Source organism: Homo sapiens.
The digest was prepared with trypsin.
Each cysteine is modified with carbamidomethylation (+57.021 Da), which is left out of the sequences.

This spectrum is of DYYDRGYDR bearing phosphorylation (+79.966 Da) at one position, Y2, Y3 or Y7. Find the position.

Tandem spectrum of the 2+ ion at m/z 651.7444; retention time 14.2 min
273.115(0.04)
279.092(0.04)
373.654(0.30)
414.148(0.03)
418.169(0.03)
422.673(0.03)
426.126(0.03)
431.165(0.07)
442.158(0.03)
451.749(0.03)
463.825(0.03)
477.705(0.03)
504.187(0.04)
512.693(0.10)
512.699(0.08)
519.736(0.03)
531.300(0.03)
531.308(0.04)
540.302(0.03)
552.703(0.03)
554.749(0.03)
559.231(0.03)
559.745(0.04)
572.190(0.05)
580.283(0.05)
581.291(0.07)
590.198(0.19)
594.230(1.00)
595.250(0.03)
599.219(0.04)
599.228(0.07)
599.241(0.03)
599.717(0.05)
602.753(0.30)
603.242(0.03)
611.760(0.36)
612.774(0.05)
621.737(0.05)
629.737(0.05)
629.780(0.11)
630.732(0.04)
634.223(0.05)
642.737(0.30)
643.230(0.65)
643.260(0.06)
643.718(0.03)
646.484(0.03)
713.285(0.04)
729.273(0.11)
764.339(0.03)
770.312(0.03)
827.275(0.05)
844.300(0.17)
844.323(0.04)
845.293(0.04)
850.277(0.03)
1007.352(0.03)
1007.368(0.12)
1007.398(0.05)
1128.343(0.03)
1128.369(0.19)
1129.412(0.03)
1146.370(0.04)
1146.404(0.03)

Site assignment: Y7 (DYYDRGY(ph)DR). Y7 accounts for y5++ at 373.654, y6++ at 431.165 and y4 at 590.198, which Y3 cannot do. A modification at Y7 accounts for y5++ at 373.654, y7++ at 512.699 and y4 at 590.198, whereas one at Y2 does not.

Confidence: 0.99
Assignments: 273.115 is y2-NH3, 373.654 is y5++, 431.165 is y6++, 442.158 is b3, 504.187 is y7-NH3++, 512.699 is y7++, 572.190 is y4-H2O, 590.198 is y4, 594.230 is y8++, 602.753 is p-H3PO4++, 642.737 is p-H2O++, 643.230 is p-NH3++, 713.285 is b5, 729.273 is y5-NH3, 770.312 is b6, 844.300 is y6-NH3, 1007.368 is y7-NH3, 1128.369 is b8